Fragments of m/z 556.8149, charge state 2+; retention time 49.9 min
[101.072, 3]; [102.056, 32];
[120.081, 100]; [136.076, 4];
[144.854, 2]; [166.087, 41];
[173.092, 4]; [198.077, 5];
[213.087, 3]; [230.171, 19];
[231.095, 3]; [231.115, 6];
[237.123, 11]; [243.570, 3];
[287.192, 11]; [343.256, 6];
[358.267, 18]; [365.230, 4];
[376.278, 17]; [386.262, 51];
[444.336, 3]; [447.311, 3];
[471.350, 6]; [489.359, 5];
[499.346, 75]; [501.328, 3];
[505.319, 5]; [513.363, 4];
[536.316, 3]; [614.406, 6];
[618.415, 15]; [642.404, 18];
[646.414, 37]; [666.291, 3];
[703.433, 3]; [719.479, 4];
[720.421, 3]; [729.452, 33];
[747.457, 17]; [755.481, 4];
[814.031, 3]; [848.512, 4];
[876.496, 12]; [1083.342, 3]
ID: (tmt)-GVIFTEAF
Probability: 99%
Elemental formula: C51[13C]4H82N9[15N]O14
Calculated mass: 1111.6117 Da
Error: +3.2 ppm
Cleavages seen: 7 of 7
From protein: E3 UFM1-protein ligase 1 (UFL1, O94874)
Protein positions: 175-182
Neutral mass: 1111.615 Da
Order not shown by the fragments: none
Interpreted peaks:
[101.072, 3] (unassigned); [102.056, 32] (imm. E);
[120.081, 100] (imm. F); [136.076, 4] (unassigned);
[144.854, 2] (unassigned); [166.087, 41] (y1+);
[173.092, 4] (unassigned); [198.077, 5] (unassigned);
[213.087, 3] (unassigned); [230.171, 19] (cleaved tag);
[231.095, 3] (unassigned); [231.115, 6] (unassigned);
[237.123, 11] (y2+); [243.570, 3] (unassigned);
[287.192, 11] (b1+); [343.256, 6] (unassigned);
[358.267, 18] (a2+); [365.230, 4] (unassigned);
[376.278, 17] (unassigned); [386.262, 51] (b2+);
[444.336, 3] (unassigned); [447.311, 3] (unassigned);
[471.350, 6] (a3+); [489.359, 5] (unassigned);
[499.346, 75] (b3+); [501.328, 3] (unassigned);
[505.319, 5] (unassigned); [513.363, 4] (unassigned);
[536.316, 3] (unassigned); [614.406, 6] (unassigned);
[618.415, 15] (a4+); [642.404, 18] (unassigned);
[646.414, 37] (b4+); [666.291, 3] (unassigned);
[703.433, 3] (unassigned); [719.479, 4] (unassigned);
[720.421, 3] (unassigned); [729.452, 33] (b5-H2O+);
[747.457, 17] (b5+); [755.481, 4] (unassigned);
[814.031, 3] (unassigned); [848.512, 4] (a6+);
[876.496, 12] (b6+); [1083.342, 3] (unassigned)

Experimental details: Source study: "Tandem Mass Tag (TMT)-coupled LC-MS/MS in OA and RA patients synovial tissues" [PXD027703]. The sample analysed here came from Homo sapiens. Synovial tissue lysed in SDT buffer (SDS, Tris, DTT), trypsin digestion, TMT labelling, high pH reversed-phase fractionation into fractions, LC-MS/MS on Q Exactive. The sample: run type: fraction series; material: synovial tissue; mixed groups: rheumatoid arthritis pools and osteoarthritis pools; extract: high pH reversed-phase peptide fraction. Proteins were proteolysed with trypsin. MS2 spectra: HCD, acquired on Q Exactive.